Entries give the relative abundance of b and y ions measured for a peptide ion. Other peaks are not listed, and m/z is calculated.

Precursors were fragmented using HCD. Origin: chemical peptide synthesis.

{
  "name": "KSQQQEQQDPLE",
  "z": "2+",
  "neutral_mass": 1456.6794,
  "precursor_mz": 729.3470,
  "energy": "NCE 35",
  "ions": [[148.060,124,"y1"],[216.134,65,"b2"],[261.145,347,"y2"],[344.193,114,"b3"],[358.197,1000,"y3"],[365.180,61,"b6++"],[429.209,50,"b7++"],[472.251,128,"b4"],[473.224,158,"y4"],[493.239,42,"b8++"],[550.752,85,"b9++"],[599.278,23,"b10++"],[600.310,176,"b5"],[601.283,55,"y5"],[729.341,288,"y6"],[729.353,288,"b6"],[857.411,196,"b7"],[985.470,112,"b8"],[1100.497,720,"b9"],[1310.634,8,"b11"]]
}

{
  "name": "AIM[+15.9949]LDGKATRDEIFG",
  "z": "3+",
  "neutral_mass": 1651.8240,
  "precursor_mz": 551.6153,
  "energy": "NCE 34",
  "ions": [[185.128,929,"b2"],[223.108,1000,"y2"],[332.164,618,"b3"],[445.248,70,"b4"],[547.285,139,"y10++"],[594.806,72,"b11++"],[604.799,271,"y11++"],[659.327,571,"b12++"],[661.341,201,"y12++"],[715.869,173,"b13++"],[734.859,429,"y13++"],[837.410,187,"y7"],[908.447,305,"y8"],[1036.542,83,"y9"],[1093.564,196,"y10"],[1208.591,397,"y11"]]
}

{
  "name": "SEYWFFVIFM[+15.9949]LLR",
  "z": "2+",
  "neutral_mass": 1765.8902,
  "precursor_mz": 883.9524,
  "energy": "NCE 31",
  "ions": [[175.119,441,"y1"],[217.082,766,"b2"],[288.203,150,"y2"],[380.145,836,"b3"],[401.287,97,"y3"],[566.225,279,"b4"],[695.391,316,"y5"],[713.293,167,"b5"],[808.475,615,"y6"],[907.543,625,"y7"],[1054.612,1000,"y8"],[1201.680,774,"y9"],[1387.760,147,"y10"]]
}

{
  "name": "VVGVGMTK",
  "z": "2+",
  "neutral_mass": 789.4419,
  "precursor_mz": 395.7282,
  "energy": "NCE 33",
  "ions": [[147.113,459,"y1"],[199.144,183,"b2"],[248.160,606,"y2"],[256.166,75,"b3"],[379.201,97,"y3"],[436.222,383,"y4"],[535.291,103,"y5"],[592.312,1000,"y6"],[691.381,282,"y7"]]
}

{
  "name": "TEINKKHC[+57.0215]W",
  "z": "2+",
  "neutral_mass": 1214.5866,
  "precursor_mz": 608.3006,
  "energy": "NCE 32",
  "ions": [[231.098,1000,"b2"],[365.128,527,"y2"],[436.713,193,"y6++"],[493.255,536,"y7++"],[502.187,572,"y3"],[506.256,309,"b8++"],[630.282,220,"y4"],[872.420,646,"y6"],[985.504,507,"y7"]]
}

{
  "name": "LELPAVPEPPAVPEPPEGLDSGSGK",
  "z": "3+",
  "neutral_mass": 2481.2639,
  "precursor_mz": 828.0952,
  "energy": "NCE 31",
  "ions": [[147.113,14,"y1"],[204.134,18,"y2"],[243.134,136,"b2"],[291.166,11,"y3"],[348.188,12,"y4"],[356.218,40,"b3"],[435.220,68,"y5"],[453.271,14,"b4"],[473.727,125,"y10++"],[522.254,1000,"y11++"],[524.308,29,"b5"],[550.247,33,"y6"],[623.376,169,"b6"],[635.302,58,"y13++"],[663.331,10,"y7"],[684.836,8,"y14++"],[817.407,242,"y17++"],[946.448,148,"y10"],[1043.500,456,"y11"],[1114.614,43,"b11"],[1172.543,12,"y12"],[1213.683,46,"b12"],[1269.596,236,"y13"],[1368.664,7,"y14"],[1439.778,8,"b14"],[1536.754,8,"y16"],[1633.807,6,"y17"]]
}

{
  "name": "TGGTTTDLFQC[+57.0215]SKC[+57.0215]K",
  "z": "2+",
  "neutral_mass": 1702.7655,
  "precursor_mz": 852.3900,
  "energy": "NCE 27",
  "ions": [[147.113,88,"y1"],[159.076,81,"b2"],[216.098,77,"b3"],[307.143,514,"y2"],[317.146,213,"b4"],[418.193,59,"b5"],[435.238,159,"y3"],[522.270,257,"y4"],[634.268,366,"b7"],[643.797,146,"y10++"],[682.301,550,"y5"],[694.321,573,"y11++"],[744.845,305,"y12++"],[747.352,213,"b8"],[773.355,854,"y13++"],[801.866,387,"y14++"],[810.360,492,"y6"],[894.420,92,"b9"],[957.428,1000,"y7"],[1022.479,73,"b10"],[1070.512,593,"y8"],[1182.510,58,"b11"],[1185.539,672,"y9"],[1286.587,631,"y10"],[1387.634,261,"y11"]]
}

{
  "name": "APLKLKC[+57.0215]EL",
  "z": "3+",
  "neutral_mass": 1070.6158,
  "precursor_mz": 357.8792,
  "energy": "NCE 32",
  "ions": [[132.102,858,"y1"],[169.097,186,"b2"],[261.145,46,"y2"],[395.728,212,"y6++"],[421.175,548,"y3"],[452.270,141,"y7++"],[500.797,129,"y8++"],[549.270,949,"y4"],[662.354,604,"y5"],[790.449,1000,"y6"],[903.533,299,"y7"]]
}

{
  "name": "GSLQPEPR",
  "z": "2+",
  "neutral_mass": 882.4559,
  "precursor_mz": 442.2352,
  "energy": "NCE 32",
  "ions": [[145.061,24,"b2"],[175.119,49,"y1"],[249.637,24,"y4++"],[258.145,49,"b3"],[272.172,347,"y2"],[386.203,26,"b4"],[401.214,22,"y3"],[498.267,1000,"y4"],[626.326,156,"y5"],[739.410,30,"y6"]]
}

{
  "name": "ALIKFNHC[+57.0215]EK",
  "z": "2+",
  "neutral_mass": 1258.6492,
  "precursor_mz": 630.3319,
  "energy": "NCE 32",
  "ions": [[147.113,365,"y1"],[185.128,641,"b2"],[276.155,127,"y2"],[298.213,125,"b3"],[412.742,32,"b7++"],[436.186,307,"y3"],[481.729,615,"y7++"],[492.758,68,"b8++"],[538.271,766,"y8++"],[557.279,118,"b9++"],[573.245,187,"y4"],[573.376,89,"b5"],[594.813,217,"y9++"],[687.288,335,"y5"],[687.419,48,"b6"],[824.478,175,"b7"],[834.356,1000,"y6"],[962.451,796,"y7"],[984.508,60,"b8"],[1075.535,349,"y8"],[1113.551,60,"b9"]]
}

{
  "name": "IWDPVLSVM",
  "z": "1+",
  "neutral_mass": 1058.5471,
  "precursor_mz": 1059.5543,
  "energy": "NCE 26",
  "ions": [[249.127,34,"y2"],[300.171,70,"b2"],[415.198,288,"b3"],[449.243,68,"y4"],[512.250,178,"b4"],[611.319,676,"b5"],[645.364,881,"y6"],[724.403,1000,"b6"],[760.391,177,"y7"],[811.435,592,"b7"],[910.503,501,"b8"],[946.470,22,"y8"]]
}

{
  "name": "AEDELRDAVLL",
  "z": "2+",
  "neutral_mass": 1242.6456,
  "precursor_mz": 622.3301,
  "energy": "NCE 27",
  "ions": [[132.102,114,"y1"],[201.087,55,"b2"],[245.186,363,"y2"],[316.114,19,"b3"],[344.254,9,"y3"],[415.188,13,"b7++"],[445.157,8,"b4"],[450.707,107,"b8++"],[500.241,90,"b9++"],[556.783,26,"b10++"],[686.420,27,"y6"],[714.342,23,"b6"],[799.504,15,"y7"],[829.369,21,"b7"],[900.406,211,"b8"],[999.474,1000,"b9"],[1043.573,95,"y9"],[1112.558,209,"b10"]]
}

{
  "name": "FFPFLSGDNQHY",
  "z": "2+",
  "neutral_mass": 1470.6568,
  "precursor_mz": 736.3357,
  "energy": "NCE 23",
  "ions": [[182.081,1,"y1"],[295.144,68,"b2"],[319.140,6,"y2"],[392.197,10,"b3"],[447.199,1,"y3"],[467.207,1,"y8++"],[539.265,12,"b4"],[540.741,2,"y9++"],[561.242,10,"y4"],[589.267,1000,"y10++"],[645.799,4,"b11++"],[652.349,32,"b5"],[662.801,36,"y11++"],[676.269,6,"y5"],[733.290,39,"y6"],[739.381,13,"b6"],[796.403,1,"b7"],[820.322,84,"y7"],[911.430,1,"b8"],[933.406,43,"y8"],[1080.474,19,"y9"],[1153.531,1,"b10"],[1177.527,118,"y10"],[1324.596,1,"y11"]]
}

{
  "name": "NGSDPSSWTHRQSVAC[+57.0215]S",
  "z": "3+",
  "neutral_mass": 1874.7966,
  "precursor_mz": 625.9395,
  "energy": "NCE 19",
  "ions": [[106.050,36,"y1"],[172.072,75,"b2"],[259.104,25,"b3"],[266.081,94,"y2"],[337.118,22,"y3"],[374.131,63,"b4"],[659.802,41,"y11++"],[703.318,99,"y12++"],[751.844,1000,"y13++"],[805.869,38,"b15++"],[809.357,290,"y14++"],[852.873,331,"y15++"],[881.384,165,"y16++"],[885.884,35,"b16++"]]
}